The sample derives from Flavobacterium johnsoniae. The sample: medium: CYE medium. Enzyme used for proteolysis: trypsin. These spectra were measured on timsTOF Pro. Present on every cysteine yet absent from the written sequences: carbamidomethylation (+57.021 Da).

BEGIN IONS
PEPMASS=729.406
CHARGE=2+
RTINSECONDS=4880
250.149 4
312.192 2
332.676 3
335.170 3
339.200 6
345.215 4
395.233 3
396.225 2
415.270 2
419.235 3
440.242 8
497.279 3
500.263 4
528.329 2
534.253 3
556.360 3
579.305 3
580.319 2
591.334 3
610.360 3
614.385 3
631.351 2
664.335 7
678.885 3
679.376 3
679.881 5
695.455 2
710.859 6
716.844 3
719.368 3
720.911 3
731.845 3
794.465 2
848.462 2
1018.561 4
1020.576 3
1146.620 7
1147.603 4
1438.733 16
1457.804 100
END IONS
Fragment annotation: 335.170 = y3 +GMK | 664.335 = y6 +SLE | 848.462 = y8 +IA | 1018.561 = y10 +GI | 1146.620 = y11 +Q | 678.885 = y13^2 +PL | 312.192 = b3 +TPL | 440.242 = b4 +Q | 497.279 = b5 +G | 610.360 = b6 +I | 794.465 = b8 +IA | 1457.804 = parent
Best hit: TPLQGIIASLEGMK (confident)
Elemental formula: C64H112N16O20S
Calculated mass: 1456.7960 Da
Cleavages seen: 7 of 13
Taxon: Flavobacterium johnsoniae
Neutral mass: 1456.797 Da